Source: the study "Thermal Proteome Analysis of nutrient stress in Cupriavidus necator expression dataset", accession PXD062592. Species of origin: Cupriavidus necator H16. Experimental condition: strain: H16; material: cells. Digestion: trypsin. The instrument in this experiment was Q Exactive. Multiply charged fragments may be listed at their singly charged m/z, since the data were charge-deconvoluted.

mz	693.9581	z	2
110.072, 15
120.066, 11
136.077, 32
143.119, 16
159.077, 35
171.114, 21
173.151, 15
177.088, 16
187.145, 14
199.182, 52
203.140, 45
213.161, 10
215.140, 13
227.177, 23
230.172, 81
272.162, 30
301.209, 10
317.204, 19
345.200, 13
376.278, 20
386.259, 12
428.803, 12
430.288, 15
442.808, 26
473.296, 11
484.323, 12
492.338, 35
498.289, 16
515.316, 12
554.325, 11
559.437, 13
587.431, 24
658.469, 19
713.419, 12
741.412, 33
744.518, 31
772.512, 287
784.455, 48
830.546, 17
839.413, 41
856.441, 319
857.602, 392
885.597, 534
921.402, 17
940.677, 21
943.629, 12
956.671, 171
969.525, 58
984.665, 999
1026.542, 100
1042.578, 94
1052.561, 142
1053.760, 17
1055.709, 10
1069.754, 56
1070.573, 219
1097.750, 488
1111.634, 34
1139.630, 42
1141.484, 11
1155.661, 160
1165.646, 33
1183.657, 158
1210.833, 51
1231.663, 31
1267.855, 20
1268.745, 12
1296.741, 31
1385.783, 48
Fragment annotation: 120.066 = y1+ | 143.119 = internal IG-CO | 159.077 = y2-H2O+ | 171.114 = internal IG | 177.088 = y2+ | 199.182 = internal II-CO | 213.161 = internal IV | 227.177 = internal II | 230.172 = tag ion | 272.162 = y3-H2O+ | 484.323 = b5-NH3++ | 559.437 = a1+ | 587.431 = b1+ | 658.469 = b2+ | 744.518 = a3+ | 772.512 = b3+ | 857.602 = a4+ | 885.597 = b4+ | 956.671 = a5+ | 984.665 = b5+ | 1069.754 = a6+ | 1097.750 = b6+ | 1210.833 = b7+ | 1267.855 = b8+
Top hit: [TMT6plex]-K[TMT6plex]ANIVIIGT [very high]
Mods: a TMT 6/10/11-plex tag on the N-terminus and a TMT 6/10/11-plex tag on K1; Elemental formula: C58[13C]8H117N13[15N]2O16; Monoisotopic mass: 1385.9012 Da; Precursor mass error: +0.3 ppm; Share of listed intensity explained: 62%; Bonds covered: 8 of 8; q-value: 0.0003; Taxon: Cupriavidus necator; Neutral mass: 1385.902 Da; Termini: one end was not made by the enzyme